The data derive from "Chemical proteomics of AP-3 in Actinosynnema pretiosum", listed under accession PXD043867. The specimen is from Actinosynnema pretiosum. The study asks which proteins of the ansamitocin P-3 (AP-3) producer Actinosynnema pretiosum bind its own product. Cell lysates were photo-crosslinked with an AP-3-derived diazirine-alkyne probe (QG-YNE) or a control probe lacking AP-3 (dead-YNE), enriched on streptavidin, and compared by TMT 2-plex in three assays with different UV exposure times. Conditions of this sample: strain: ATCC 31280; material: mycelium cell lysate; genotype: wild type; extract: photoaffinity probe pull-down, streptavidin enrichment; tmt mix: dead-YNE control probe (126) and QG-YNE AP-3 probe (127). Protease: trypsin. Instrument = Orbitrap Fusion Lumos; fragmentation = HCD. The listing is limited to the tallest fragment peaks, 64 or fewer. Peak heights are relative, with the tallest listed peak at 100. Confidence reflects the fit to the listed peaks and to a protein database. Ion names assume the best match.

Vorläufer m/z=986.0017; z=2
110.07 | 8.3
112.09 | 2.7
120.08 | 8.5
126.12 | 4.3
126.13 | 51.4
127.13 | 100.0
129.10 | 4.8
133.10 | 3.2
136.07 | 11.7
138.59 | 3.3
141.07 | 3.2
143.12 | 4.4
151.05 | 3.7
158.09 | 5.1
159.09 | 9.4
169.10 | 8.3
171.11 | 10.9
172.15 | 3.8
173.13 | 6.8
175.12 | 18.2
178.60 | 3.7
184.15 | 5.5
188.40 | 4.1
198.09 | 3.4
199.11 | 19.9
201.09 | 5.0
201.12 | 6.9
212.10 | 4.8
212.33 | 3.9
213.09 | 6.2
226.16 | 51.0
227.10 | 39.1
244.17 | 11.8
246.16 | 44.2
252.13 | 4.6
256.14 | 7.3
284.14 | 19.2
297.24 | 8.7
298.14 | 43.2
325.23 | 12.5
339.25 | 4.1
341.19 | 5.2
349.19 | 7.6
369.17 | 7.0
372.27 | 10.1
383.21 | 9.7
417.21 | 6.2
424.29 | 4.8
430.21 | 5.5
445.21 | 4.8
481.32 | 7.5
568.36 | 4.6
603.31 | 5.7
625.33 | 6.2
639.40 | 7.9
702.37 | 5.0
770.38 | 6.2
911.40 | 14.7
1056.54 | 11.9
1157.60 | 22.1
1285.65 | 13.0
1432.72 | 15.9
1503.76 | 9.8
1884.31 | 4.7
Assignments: y2 = 246.16, internal APE = 298.14, y10 = 1157.60, y1 = 175.12, y12 = 1432.72, y11 = 1285.65, y9 = 1056.54, b2 = 171.11, y13 = 1503.76, internal PWV = 383.21, imm. W = 159.09, imm. F = 120.08, internal PWVLE = 625.33, y5 = 603.31, y1-NH3 = 158.09, y6 = 702.37, internal PEAF = 445.21, a2 = 143.12, imm. R-NH3 = 112.09
Candidate peptides:
1. VAAPEAFQTAPWVLEDAR, 99%
Molecular formula: C90H135N23O27; Precursor error: -0.5 ppm; Backbone bonds with an ion: 10 of 17; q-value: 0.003; Source protein: Ornithine carbamoyltransferase (argF, A0AA45L4I5); Observed mass: 1969.989 Da; Residues whose order the peaks leave open: V1-A2, A3-E5, A10-W12, L14-D16